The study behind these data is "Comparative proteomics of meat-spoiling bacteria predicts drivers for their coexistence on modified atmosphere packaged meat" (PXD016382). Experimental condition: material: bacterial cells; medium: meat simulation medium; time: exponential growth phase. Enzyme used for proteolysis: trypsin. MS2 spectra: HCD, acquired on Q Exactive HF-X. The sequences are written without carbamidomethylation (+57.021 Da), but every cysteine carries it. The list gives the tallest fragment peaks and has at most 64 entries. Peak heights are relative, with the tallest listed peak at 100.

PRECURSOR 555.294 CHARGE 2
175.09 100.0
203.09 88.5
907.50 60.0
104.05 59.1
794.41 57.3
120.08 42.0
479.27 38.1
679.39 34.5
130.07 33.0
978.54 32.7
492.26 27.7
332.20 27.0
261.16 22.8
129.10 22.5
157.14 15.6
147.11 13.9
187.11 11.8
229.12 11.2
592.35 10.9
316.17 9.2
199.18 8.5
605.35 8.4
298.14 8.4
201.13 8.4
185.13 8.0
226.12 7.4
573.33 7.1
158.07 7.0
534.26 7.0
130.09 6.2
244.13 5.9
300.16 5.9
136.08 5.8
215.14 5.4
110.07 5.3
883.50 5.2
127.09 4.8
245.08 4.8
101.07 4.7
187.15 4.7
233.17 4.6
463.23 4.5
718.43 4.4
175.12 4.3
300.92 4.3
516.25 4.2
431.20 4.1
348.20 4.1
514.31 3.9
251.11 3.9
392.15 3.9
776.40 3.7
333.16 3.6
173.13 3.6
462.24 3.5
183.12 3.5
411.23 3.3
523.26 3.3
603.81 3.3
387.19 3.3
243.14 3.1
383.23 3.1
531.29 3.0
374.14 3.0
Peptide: MALDSIFANK, very strong, 99%
Elemental formula: C49H80N12O15S; Intensity explained: 75%; Observed mass: 1108.573 Da
Ion assignments: 147.11: y1; 261.16: y2; 332.20: y3; 479.27: y4; 592.35: y5; 679.39: y6; 794.41: y7; 907.50: y8; 978.54: y9; 203.09: b2; 431.20: b4; 129.10: y1-H2O; 130.09: y1-NH3; 244.13: y2-NH3; 462.24: y4-NH3; 776.40: y7-H2O; 175.09: a2; 157.14: AL-CO internal; 173.13: SI-CO internal; 183.12: SI-H2O internal; 185.13: AL internal; 201.13: SI internal; 229.12: LD internal; 300.16: ALD internal; 333.16: FAN internal; 348.20: SIF internal; 387.19: ALDS internal; 463.23: DSIF internal; 104.05: imm M; 120.08: imm F